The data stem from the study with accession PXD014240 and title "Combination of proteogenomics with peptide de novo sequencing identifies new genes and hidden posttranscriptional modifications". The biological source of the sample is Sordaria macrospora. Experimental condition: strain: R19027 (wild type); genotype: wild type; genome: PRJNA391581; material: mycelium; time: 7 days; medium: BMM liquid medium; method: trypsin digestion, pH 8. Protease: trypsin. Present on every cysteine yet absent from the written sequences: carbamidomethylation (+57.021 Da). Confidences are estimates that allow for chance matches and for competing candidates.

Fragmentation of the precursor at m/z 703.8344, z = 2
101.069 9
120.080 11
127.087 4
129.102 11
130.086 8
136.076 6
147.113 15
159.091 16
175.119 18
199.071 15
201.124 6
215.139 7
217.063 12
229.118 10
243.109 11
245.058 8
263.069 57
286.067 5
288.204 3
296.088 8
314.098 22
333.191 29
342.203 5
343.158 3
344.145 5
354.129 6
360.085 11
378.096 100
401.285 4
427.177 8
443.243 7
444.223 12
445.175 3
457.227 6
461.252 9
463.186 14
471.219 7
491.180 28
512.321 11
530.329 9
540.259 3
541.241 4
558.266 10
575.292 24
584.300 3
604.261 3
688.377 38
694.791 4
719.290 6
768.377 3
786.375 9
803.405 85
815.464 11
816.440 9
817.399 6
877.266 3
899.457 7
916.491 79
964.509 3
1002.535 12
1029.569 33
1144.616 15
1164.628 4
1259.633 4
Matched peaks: y1 at 147.113, y2 at 333.191, y3 at 461.252, y4 at 575.292, y5 at 688.377, y6 at 803.405, y7 at 916.491, y8 at 1029.569, y10 at 1259.633, b2 at 263.069, b3 at 378.096, b4 at 491.180, b5 at 604.261, b6 at 719.290, y1-H2O at 129.102, y1-NH3 at 130.086, y3-H2O at 443.243, y3-NH3 at 444.223, y4-NH3 at 558.266, y6-NH3 at 786.375, y7-NH3 at 899.457, b2-CH4SO at 199.071, b2-H2O at 245.058, b3-CH4SO at 314.098, b3-H2O at 360.085, b7-CH4SO at 768.377, a4 at 463.186, internal-DL-CO at 201.124, internal-DL at 229.118, internal-NQ at 243.109, internal-DLL at 342.203, internal-DLN at 343.158, internal-DDL at 344.145, internal-DDLL at 457.227, internal-DLNQ at 471.219, immonium Q at 101.069, immonium W at 159.091
Proposed sequence: M(ox)DDLLDLNQWK
Confidence: 0.99
Modifications: oxidation on M1
Calculated mass: 1405.6548 Da
Precursor error: -0.4 ppm
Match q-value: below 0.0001
Taxon: Sordaria macrospora
Neutral mass: 1405.654 Da
Order not fixed by the main ion series: none